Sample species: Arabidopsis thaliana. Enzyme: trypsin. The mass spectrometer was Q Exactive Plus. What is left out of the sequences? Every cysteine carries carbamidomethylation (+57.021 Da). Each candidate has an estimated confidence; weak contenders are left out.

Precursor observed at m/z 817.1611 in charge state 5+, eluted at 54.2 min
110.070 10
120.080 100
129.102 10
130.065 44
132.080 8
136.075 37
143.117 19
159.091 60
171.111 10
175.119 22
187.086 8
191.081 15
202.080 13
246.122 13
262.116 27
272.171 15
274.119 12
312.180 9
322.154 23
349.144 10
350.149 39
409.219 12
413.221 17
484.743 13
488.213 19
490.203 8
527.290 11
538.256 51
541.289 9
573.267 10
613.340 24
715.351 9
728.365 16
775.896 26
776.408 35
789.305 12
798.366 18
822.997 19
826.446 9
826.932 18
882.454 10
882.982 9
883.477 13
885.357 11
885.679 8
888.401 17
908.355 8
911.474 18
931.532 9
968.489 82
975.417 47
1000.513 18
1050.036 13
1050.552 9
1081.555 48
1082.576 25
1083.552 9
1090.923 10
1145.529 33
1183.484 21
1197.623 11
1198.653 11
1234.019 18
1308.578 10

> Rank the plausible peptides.
SALHEPYLGIFNSWTGQDCCHNWYGISCDSLTHR, 99%

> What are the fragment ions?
[(110.070, "H immonium"), (120.080, "F immonium"), (136.075, "Y immonium"), (143.117, "internal LG-CO"), (159.091, "W immonium"), (171.111, "internal LG"), (175.119, "y1"), (202.080, "internal NS"), (246.122, "internal SW-CO"), (262.116, "internal FN"), (274.119, "internal SW"), (312.180, "y2"), (322.154, "internal WY-CO"), (350.149, "internal WY"), (409.219, "b4"), (413.221, "y3"), (484.743, "b9++"), (488.213, "y8++"), (538.256, "b5"), (541.289, "b10++"), (573.267, "y10++"), (613.340, "y5"), (715.351, "b13++"), (728.365, "y6"), (789.305, "y19+++"), (798.366, "b7"), (822.997, "y20+++"), (888.401, "y7"), (911.474, "b8"), (968.489, "b9"), (975.417, "y8"), (1081.555, "b10"), (1090.923, "y17++"), (1145.529, "y10"), (1183.484, "y19++"), (1234.019, "y20++"), (1308.578, "y11")]

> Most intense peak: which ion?
That's F immonium at m/z 120.080, in other words the immonium ion of phenylalanine.

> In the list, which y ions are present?
y1, y2, y3, y5, y6, y7, y8, y10, y11, y17, y19 and y20.